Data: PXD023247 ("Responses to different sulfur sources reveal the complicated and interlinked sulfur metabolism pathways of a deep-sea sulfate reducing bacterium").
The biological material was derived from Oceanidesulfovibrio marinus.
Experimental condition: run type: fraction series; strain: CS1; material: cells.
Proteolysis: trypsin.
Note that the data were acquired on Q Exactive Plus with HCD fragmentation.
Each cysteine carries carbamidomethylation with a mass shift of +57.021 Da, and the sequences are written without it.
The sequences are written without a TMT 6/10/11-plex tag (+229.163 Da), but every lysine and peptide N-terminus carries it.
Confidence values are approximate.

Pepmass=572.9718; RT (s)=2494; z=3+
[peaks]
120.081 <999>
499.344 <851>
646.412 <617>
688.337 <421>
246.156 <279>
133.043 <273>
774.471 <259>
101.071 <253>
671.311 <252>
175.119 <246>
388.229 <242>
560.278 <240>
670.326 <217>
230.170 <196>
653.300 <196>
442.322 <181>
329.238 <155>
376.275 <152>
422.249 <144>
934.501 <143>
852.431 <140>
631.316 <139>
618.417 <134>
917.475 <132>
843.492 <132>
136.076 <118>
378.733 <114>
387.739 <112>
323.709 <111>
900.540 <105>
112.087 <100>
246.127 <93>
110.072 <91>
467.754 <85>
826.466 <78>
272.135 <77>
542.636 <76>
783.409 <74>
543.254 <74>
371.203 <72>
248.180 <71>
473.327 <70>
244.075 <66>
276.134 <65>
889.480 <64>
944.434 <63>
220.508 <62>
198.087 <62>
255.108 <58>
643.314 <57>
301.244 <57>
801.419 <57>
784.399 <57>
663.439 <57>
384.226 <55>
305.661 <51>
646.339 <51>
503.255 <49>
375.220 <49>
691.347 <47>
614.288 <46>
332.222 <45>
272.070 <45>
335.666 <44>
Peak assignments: no ion series assigned
Likeliest peptide: no confident match
Neutral mass: 1715.894 Da